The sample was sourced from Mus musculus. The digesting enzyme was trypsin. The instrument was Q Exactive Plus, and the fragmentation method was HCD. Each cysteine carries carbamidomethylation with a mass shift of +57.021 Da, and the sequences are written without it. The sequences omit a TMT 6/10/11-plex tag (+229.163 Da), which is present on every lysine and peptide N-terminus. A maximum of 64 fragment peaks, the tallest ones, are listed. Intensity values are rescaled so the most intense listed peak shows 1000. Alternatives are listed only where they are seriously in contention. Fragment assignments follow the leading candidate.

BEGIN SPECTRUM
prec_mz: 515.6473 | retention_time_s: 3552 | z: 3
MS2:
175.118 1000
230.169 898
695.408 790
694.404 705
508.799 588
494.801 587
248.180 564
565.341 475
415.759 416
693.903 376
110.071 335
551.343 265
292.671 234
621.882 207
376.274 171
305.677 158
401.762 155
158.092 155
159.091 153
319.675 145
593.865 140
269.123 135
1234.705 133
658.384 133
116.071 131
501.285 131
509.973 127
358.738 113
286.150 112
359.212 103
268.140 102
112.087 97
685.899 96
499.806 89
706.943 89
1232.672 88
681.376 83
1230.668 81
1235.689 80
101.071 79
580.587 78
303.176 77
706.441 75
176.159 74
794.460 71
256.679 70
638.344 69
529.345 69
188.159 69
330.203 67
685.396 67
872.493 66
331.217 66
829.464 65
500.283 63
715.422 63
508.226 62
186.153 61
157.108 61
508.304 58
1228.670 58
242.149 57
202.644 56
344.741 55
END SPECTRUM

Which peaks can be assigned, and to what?
101.071,immonium Q
112.087,immonium R-NH3
157.108,y1-H2O
158.092,y1-NH3
159.091,immonium W
175.118,y1
230.169,cleaved tag
286.150,y2-NH3
303.176,y2
331.217,a1
358.738,b2²⁺
359.212,b1
415.759,b3²⁺
500.283,b4-NH3²⁺
508.799,b4²⁺
509.973,prec-NH3³⁺
529.345,y4
565.341,b5²⁺
593.865,y7²⁺
621.882,b6²⁺
658.384,internal-KNW
715.422,y5
829.464,y6

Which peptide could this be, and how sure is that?
EKNWLLQR
Posterior probability: 0.99
Other contenders: none in contention

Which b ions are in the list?
b1, b2, b3, b4, b5 and b6.

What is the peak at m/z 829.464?
m/z 829.464 is assigned as y6, that is, the last 6 residues (NWLLQR), charge 1+.